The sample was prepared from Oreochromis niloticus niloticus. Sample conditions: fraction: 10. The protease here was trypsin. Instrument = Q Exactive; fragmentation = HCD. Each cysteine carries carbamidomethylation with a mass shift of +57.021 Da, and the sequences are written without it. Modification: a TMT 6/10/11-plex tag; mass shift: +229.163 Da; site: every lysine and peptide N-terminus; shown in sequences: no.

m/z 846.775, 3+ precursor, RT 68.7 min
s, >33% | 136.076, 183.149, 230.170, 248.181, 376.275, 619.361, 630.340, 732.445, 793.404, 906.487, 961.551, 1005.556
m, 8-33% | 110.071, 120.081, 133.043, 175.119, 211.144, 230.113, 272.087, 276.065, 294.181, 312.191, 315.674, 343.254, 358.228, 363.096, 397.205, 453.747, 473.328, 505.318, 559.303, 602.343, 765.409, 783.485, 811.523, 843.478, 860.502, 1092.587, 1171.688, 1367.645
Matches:
#1 QSNAYLVSCDPITQLNEK	99%
Theoretical neutral mass: 2537.3201 Da | Backbone bonds with an ion: 14 of 17 | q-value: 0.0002 | From protein: Fibronectin (FN1, A0A669EPQ0) | Position in protein: 2197-2214
Identified fragments: {"y1": 376.275, "y2": 505.318, "y3": 619.361, "y4": 732.445, "y5": 860.502, "y6": 961.551, "y8": 1171.688, "b1": 358.228, "b3": 559.303, "b4": 630.340, "b5": 793.404, "b6": 906.487, "b7": 1005.556, "b8": 1092.587, "b10": 1367.645, "y5-NH3": 843.478, "a4": 602.343, "a5": 765.409, "PI-CO internal": 183.149, "PI internal": 211.144, "TQ internal": 230.113, "CD internal": 276.065, "PIT-H2O internal": 294.181, "PIT internal": 312.191, "SCD internal": 363.096, "imm(C(cam))": 133.043, "imm(Y)": 136.076, "intact tag": 230.170}